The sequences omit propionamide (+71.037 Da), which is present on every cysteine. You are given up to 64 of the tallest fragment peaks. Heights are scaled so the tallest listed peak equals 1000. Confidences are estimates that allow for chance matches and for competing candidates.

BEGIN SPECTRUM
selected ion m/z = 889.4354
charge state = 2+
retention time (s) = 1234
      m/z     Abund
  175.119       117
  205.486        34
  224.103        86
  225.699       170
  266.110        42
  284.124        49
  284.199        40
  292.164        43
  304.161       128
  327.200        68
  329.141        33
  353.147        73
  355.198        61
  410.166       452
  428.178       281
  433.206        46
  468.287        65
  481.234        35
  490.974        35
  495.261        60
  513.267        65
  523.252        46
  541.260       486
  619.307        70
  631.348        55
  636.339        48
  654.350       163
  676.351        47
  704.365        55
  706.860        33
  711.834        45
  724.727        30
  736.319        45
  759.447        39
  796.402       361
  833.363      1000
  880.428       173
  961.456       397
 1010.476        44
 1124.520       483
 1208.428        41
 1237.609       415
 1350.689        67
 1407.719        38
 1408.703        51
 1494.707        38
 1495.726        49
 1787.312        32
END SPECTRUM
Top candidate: (fo)-GTPSGILYKPSSEEER
Conf.: very likely
Runners-up: none found
Mods: formylation on the N-terminus | Chemical formula: C76H120N20O29 | Monoisotopic mass: 1776.8530 Da | Intensity explained: 84% | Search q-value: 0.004 | Measured neutral mass: 1776.856 Da
Peak annotations: 833.363 (y7), 541.260 (b6), 1124.520 (y9), 410.166 (b5-H2O), 1237.609 (y10), 961.456 (y8), 796.402 (y14 2+), 428.178 (b5), 880.428 (prec-H2O 2+), 654.350 (b7), 304.161 (y2), 175.119 (y1), 353.147 (b4-H2O), 619.307 (y10 2+), 1350.689 (y11), 513.267 (b10-NH3 2+), 355.198 (PSGI internal), 631.348 (PSGILY internal), 704.365 (y12 2+), 284.124 (b3), 636.339 (b7-H2O), 433.206 (y3), 523.252 (b6-H2O), 736.319 (y6), 292.164 (YK internal), 266.110 (b3-H2O), 284.199 (GIL internal), 1407.719 (y12), 481.234 (y8 2+)

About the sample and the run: Protein digestion was performed with trypsin. Fragmentation by HCD; spectra measured on Orbitrap Exploris 240.